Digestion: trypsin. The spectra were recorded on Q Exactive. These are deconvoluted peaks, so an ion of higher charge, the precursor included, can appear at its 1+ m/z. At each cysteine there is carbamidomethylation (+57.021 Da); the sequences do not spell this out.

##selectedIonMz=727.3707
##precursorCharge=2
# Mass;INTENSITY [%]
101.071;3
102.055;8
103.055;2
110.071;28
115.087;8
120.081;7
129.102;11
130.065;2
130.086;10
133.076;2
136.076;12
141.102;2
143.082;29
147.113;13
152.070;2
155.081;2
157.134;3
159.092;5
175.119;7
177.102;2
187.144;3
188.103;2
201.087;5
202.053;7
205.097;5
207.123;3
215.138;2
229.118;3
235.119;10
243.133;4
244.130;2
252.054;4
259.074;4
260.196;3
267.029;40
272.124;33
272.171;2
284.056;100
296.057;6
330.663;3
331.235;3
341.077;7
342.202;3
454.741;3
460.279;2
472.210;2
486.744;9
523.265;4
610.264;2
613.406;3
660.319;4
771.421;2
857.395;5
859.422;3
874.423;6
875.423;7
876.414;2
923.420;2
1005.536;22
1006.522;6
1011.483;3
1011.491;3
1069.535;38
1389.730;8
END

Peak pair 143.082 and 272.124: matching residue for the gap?
It works out to 129.042, which fits glutamate (E) (residue mass 129.043).

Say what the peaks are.
147.11 (y1 +K), 260.20 (y2 +L), 331.24 (y3 +A), 460.28 (y4 +E), 486.74 (y8^2), 1069.54 (y9 +P), 143.08 (b2 +AA), 272.12 (b3 +E), 129.10 (y1-H2O), 130.09 (y1-NH3), 771.42 (y7-CH4SO), 1005.54 (y9-CH4SO), 115.09 (a2), 244.13 (a3), 610.26 (int PHM[+15.9949]DI), 102.06 (E immonium), 110.07 (H immonium)

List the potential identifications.
AAELPHM[+15.9949]DIEALK
Estimated confidence: 99%
Close rivals: none in contention

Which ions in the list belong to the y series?
y1, y2, y3, y4, y8 and y9.

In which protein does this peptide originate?
Large ribosomal subunit protein uL1 (rpl10a, Q6PC69), residues 78 to 90.

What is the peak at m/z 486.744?
m/z 486.744 represents y8^2, namely the last 8 residues (HMDIEALK), charge 2+.